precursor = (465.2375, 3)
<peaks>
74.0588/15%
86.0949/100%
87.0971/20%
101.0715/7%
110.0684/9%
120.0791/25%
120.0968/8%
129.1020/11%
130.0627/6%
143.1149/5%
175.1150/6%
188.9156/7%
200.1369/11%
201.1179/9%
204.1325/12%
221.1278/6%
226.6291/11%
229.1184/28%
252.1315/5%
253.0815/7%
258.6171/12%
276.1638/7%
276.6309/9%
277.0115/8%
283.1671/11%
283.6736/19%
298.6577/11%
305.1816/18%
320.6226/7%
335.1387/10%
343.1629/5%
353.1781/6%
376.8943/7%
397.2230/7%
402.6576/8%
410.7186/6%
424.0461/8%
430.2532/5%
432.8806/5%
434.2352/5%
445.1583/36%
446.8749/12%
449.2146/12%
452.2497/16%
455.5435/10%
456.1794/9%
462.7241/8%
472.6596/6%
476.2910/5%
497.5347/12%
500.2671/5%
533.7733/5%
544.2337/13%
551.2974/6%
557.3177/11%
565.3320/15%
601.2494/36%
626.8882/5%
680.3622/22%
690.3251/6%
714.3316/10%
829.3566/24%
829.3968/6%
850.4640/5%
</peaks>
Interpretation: C(cam)HFVGIDIFTGK (near certain)
Molecular formula: C64H96N16O17S; Theoretical neutral mass: 1392.6860 Da; Share of listed intensity explained: 59%; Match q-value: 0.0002; Precursor neutral mass: 1392.691 Da
Annotated peaks: [(86.0949, "L/I immonium"), (445.1583, "b3"), (601.2494, "b5"), (229.1184, "ID internal"), (120.0791, "F immonium"), (829.3566, "b7"), (680.3622, "y6"), (87.0971, "L/I immonium iso1"), (305.1816, "y3"), (452.2497, "y4"), (565.3320, "y5"), (74.0588, "y1 2+"), (544.2337, "b4"), (204.1325, "y2"), (283.1671, "y5 2+"), (226.6291, "y4 2+"), (129.1020, "y1-H2O"), (714.3316, "b6"), (110.0684, "H immonium"), (462.7241, "b8-H2O 2+"), (397.2230, "y7 2+"), (850.4640, "y8"), (434.2352, "y4-H2O")]

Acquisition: Organism: Morus alba. The sample: material: suspension culture cells; extract: total protein, phenol extraction, tryptic digest. The enzyme used for digestion was trypsin. Acquisition details: instrument 6550 iFunnel Q-TOF LC/MS, fragmentation CID.